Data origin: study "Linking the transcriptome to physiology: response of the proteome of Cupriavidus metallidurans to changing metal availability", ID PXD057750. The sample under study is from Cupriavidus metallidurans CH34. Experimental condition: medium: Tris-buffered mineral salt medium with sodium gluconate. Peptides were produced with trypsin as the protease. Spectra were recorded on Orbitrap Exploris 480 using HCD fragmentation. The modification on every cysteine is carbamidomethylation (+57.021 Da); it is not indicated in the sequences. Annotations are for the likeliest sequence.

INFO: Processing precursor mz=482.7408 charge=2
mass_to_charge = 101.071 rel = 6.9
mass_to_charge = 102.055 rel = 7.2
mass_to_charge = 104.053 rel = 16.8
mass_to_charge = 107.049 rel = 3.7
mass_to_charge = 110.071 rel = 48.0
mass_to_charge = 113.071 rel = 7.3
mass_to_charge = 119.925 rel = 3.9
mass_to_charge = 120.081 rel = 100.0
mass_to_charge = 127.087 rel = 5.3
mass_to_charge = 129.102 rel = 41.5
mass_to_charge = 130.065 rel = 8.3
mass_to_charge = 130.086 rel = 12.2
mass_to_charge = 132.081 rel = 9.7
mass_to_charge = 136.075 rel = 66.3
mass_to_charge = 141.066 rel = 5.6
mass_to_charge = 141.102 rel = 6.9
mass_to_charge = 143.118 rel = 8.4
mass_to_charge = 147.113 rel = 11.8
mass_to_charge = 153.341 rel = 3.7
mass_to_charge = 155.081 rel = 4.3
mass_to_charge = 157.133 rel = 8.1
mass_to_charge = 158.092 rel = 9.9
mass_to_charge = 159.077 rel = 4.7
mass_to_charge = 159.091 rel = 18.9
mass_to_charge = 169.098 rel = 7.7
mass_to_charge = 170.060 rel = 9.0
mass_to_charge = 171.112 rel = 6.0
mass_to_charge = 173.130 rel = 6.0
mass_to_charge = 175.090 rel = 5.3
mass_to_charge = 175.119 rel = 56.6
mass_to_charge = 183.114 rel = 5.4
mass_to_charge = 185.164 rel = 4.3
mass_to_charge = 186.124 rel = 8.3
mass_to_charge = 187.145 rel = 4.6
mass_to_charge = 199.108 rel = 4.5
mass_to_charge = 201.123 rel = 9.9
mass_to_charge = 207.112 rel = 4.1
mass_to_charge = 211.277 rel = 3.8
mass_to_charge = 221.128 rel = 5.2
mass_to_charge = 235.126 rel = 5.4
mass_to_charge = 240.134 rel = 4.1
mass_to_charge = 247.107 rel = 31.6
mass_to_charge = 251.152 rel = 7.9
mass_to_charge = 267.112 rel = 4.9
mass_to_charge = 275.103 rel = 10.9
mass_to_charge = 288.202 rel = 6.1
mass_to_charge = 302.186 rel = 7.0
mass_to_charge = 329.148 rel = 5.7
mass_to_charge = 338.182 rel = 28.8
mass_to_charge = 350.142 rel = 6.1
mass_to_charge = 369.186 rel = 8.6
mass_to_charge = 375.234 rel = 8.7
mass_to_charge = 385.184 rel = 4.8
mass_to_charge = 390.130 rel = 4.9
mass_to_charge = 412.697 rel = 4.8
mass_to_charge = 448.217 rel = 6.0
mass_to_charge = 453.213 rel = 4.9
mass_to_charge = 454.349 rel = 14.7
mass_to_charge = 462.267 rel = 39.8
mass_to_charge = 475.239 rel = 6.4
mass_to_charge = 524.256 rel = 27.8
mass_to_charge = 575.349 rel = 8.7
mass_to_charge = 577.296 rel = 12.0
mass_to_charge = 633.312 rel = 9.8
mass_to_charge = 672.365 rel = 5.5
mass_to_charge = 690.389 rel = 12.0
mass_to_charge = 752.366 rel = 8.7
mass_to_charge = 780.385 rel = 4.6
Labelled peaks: y1 = 175.12 | y2 = 288.20 | y3 = 375.23 | y4 = 462.27 | y5 = 575.35 | b2 = 275.10 | b3 = 390.13 | y1-NH3 = 158.09 | y6-H2O = 672.37 | a2 = 247.11 | Q immonium = 101.07 | Y immonium = 136.08
Candidates:
#1 [Gln->pyro-Glu]-QYDLSSLR (confidence 0.99)
Modified residues: cyclisation to pyroglutamate on the N-terminus; Formula: C42H65N11O15; Calculated mass: 963.4662 Da; Share of listed intensity explained: 29%; Bond coverage: 6 of 7; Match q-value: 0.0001; Protein match: Acetyl-coenzyme A synthetase (acsA, Q1LL27); Residues the ladder does not order: Q1-Y2